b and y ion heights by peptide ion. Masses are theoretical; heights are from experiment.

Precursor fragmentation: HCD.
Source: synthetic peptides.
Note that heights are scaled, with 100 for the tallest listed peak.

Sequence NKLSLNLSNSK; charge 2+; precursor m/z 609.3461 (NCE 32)
147.113/7.0 = y1
234.145/9.0 = y2
243.145/39.0 = b2
348.188/13.0 = y3
356.229/38.0 = b3
435.220/26.0 = y4
443.261/6.0 = b4
548.304/13.0 = y5
552.325/17.0 = y10++
556.345/4.0 = b5
662.347/21.0 = y6
670.388/2.0 = b6
775.431/19.0 = y7
862.463/100.0 = y8
870.504/2.0 = b8
975.547/85.0 = y9
984.547/2.0 = b9

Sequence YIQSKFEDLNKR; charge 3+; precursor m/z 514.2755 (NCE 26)
175.119/1.7 = y1
265.674/3.4 = y4++
277.155/13.6 = b2
323.188/3.4 = y5++
405.213/3.4 = b3
417.257/1.7 = y3
461.243/1.7 = y7++
525.291/5.1 = y8++
530.341/3.4 = y4
568.807/25.4 = y9++
632.836/100.0 = y10++
645.368/3.4 = y5
689.378/22.0 = y11++
774.410/3.4 = y6
921.479/3.4 = y7

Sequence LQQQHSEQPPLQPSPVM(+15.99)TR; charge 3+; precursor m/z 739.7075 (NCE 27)
242.150/5.0 = b2
276.167/1.0 = y2
310.165/6.0 = y5++
353.681/2.0 = y6++
370.208/1.0 = b3
402.208/24.0 = y7++
423.202/1.0 = y3
490.233/14.0 = b8++
538.760/18.0 = b9++
571.305/3.0 = y10++
587.286/14.0 = b10++
619.323/13.0 = y5
619.832/64.0 = y11++
635.326/7.0 = b5
643.828/17.0 = b11++
706.355/6.0 = y6
707.857/20.0 = b12++
722.358/3.0 = b6
803.408/100.0 = y7
851.401/7.0 = b7
931.467/10.0 = y8
979.459/66.0 = b8
1044.551/3.0 = y9
1076.512/3.0 = b9
1141.603/6.0 = y10
1173.565/1.0 = b10
1238.656/2.0 = y11
1286.649/6.0 = b11
1414.707/6.0 = b12

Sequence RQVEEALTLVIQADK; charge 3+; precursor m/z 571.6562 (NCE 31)
147.113/12.0 = y1
257.143/2.0 = b4++
262.140/10.0 = y2
321.664/6.0 = b5++
333.177/21.0 = y3
357.182/11.0 = b6++
384.235/6.0 = b3
393.740/2.0 = y7++
413.725/3.0 = b7++
461.235/27.0 = y4
464.248/24.0 = b8++
513.278/13.0 = b4
574.320/78.0 = y5
642.321/54.0 = b5
673.388/90.0 = y6
713.358/100.0 = b6
786.472/44.0 = y7
826.442/46.0 = b7
887.520/45.0 = y8
927.489/28.0 = b8
1000.604/4.0 = y9
1040.573/14.0 = b9
1139.642/4.0 = b10

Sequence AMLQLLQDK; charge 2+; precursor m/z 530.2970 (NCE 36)
147.113/16.0 = y1
203.085/81.0 = b2
262.140/43.0 = y2
316.169/15.0 = b3
390.198/51.0 = y3
429.258/2.0 = y7++
444.228/5.0 = b4
503.282/81.0 = y4
557.312/4.0 = b5
616.366/100.0 = y5
744.425/51.0 = y6
857.509/83.0 = y7
988.550/4.0 = y8

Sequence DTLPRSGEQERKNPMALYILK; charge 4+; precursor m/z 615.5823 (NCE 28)
147.113/17.4 = y1
217.082/21.7 = b2
260.197/8.7 = y2
474.783/8.7 = y8++
535.304/4.3 = y13+++
536.344/8.7 = y4
580.621/8.7 = b15+++
597.326/4.3 = y15+++
604.300/13.0 = b16+++
641.995/8.7 = b17+++
649.428/8.7 = y5
696.349/8.7 = b18+++
699.360/8.7 = b12++
710.721/100.0 = y18+++
720.465/26.1 = y6
734.044/8.7 = b19+++
748.416/43.5 = y19+++
756.382/13.0 = b13++
782.098/4.3 = y20+++

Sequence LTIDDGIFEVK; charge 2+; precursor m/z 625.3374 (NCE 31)
147.113/18.0 = y1
215.139/66.0 = b2
246.181/20.0 = y2
375.224/10.0 = y3
443.250/5.0 = b4
518.271/4.0 = y9++
522.292/31.0 = y4
558.277/1.0 = b5
568.795/3.0 = y10++
615.298/3.0 = b6
635.376/5.0 = y5
692.398/37.0 = y6
807.425/54.0 = y7
922.452/100.0 = y8
1035.536/81.0 = y9
1136.583/28.0 = y10

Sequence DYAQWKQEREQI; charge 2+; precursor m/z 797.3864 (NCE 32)
260.160/2.3 = y2
279.098/100.0 = b2
350.135/58.2 = b3
465.754/7.0 = y7++
478.193/30.2 = b4
545.304/25.6 = y4
558.793/16.3 = y8++
603.289/4.7 = b9++
622.823/18.6 = y9++
658.341/46.5 = y10++
664.273/14.0 = b5
667.810/9.3 = b10++
674.347/34.9 = y5
731.839/16.3 = b11++
739.873/32.6 = y11++
802.405/90.7 = y6
920.426/7.0 = b7
930.500/97.7 = y7
1049.469/2.3 = b8
1116.580/81.4 = y8
1244.638/18.6 = y9
1315.675/9.3 = y10

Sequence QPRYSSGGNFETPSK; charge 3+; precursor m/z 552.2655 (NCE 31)
147.113/31.0 = y1
226.119/3.0 = b2
234.145/18.0 = y2
331.198/100.0 = y3
354.682/9.0 = y6++
432.245/58.0 = y4
561.288/47.0 = y5
632.315/3.0 = b5
708.356/41.0 = y6
715.339/3.0 = y13++
754.842/4.0 = b14++
763.865/11.0 = y14++
776.369/3.0 = b7
822.399/10.0 = y7
833.390/12.0 = b8
879.421/5.0 = y8
936.442/4.0 = y9
947.433/16.0 = b9

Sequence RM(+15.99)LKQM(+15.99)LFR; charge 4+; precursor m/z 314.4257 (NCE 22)
175.119/21.0 = y1
273.165/1.0 = b4++
274.144/3.0 = b6+++
280.158/1.0 = y6+++
304.144/4.0 = b2
317.853/2.0 = y7+++
322.187/100.0 = y2
337.194/30.0 = b5++
410.712/11.0 = b6++
417.228/7.0 = b3
419.734/6.0 = y6++
435.271/26.0 = y3
467.254/1.0 = b7++
476.276/4.0 = y7++
545.323/33.0 = b4
582.307/1.0 = y4
710.365/2.0 = y5